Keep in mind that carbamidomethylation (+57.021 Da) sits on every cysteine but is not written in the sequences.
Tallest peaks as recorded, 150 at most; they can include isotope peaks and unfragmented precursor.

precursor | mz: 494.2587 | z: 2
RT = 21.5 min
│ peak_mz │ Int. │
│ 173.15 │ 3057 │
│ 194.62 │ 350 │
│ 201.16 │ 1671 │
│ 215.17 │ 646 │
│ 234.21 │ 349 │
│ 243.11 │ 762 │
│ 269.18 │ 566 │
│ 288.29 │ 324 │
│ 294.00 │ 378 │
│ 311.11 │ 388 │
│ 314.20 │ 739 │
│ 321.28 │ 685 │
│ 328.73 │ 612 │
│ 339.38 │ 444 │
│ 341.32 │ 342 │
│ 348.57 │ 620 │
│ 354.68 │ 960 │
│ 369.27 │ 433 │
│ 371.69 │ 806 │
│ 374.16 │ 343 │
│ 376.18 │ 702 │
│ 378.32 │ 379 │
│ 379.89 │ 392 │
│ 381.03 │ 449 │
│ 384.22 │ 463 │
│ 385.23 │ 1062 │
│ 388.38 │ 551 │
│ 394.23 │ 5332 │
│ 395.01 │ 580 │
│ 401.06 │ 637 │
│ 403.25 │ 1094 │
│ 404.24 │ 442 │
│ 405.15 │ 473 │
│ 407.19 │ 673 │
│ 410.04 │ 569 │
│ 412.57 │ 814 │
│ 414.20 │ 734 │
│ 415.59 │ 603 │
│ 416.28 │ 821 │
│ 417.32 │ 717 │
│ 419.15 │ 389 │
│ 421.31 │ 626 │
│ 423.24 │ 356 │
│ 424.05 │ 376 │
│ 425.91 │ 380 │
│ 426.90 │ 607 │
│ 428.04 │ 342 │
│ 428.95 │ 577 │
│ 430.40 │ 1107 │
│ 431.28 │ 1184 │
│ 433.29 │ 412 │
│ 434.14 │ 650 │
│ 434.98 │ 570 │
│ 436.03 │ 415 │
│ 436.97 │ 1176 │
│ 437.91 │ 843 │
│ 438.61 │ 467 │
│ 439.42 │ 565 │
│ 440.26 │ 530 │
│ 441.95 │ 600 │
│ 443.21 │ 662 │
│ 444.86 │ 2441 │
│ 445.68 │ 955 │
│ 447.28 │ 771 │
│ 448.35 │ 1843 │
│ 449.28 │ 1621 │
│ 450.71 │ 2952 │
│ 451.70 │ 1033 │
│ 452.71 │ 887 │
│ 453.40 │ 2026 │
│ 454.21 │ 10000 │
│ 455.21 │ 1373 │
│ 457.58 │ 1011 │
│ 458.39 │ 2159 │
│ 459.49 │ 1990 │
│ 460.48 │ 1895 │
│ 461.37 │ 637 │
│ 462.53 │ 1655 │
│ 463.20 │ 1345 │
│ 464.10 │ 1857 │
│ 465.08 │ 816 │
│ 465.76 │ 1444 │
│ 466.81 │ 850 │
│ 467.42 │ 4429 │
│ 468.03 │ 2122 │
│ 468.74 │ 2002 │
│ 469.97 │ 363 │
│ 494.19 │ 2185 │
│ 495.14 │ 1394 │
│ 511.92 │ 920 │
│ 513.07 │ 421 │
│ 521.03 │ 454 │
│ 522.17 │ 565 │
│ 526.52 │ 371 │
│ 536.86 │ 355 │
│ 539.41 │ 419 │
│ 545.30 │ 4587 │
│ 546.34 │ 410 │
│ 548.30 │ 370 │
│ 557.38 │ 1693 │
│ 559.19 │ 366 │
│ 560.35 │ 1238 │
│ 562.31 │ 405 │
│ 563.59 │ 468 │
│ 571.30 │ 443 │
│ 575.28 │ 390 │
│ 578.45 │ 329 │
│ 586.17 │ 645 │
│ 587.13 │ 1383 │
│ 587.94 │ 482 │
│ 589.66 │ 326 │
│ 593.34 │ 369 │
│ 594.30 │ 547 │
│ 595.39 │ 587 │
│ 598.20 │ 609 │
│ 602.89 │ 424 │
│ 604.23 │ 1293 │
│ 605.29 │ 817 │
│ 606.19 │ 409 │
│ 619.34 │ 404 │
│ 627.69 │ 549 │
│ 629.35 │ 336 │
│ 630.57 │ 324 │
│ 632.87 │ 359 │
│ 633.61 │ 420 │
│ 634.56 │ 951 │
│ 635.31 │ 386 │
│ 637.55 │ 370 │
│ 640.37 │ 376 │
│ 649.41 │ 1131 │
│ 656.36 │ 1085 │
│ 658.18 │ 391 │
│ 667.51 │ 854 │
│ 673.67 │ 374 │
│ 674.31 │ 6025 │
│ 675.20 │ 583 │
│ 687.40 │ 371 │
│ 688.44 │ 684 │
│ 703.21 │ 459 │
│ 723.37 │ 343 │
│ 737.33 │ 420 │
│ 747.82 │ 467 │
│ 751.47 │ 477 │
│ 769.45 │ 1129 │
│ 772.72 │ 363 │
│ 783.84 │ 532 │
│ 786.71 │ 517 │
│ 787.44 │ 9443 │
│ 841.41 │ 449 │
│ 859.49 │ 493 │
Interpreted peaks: 234.21 is y2 +SK, 321.28 is y3 +S, 458.39 is y4 +H, 545.30 is y5 +S, 674.31 is y6 +E, 787.44 is y7 +L, 394.23 is y7^2, 201.16 is b2 +SL, 314.20 is b3 +L, 443.21 is b4 +E, 667.51 is b6 +SH, 841.41 is b8 +SS, 656.36 is y6-H2O, 769.45 is y7-H2O, 649.41 is b6-H2O, 173.15 is a2, 546.34 is y5+i, 675.20 is y6+i
Matches:
1. SLLESHSSK 99%
Monoisotopic mass: 986.5033 Da; Error: -0.4 ppm; Share of listed intensity explained: 27%; Bond coverage: 7 of 8; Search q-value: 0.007; Measured neutral mass: 986.503 Da; Order not fixed by the main ion series: S1-L2

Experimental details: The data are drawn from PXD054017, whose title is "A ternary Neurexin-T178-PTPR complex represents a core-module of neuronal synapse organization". Organisms in this study: Mus musculus and Rattus norvegicus. Sample conditions: material: brain membrane fraction; treatment: affinity purification with anti-TAFA1; method: Orbitrap Elite, CID top10. Protein cleavage by trypsin. Which fragmentation method? CID. Fragment m/z values are accurate only to about 0.5.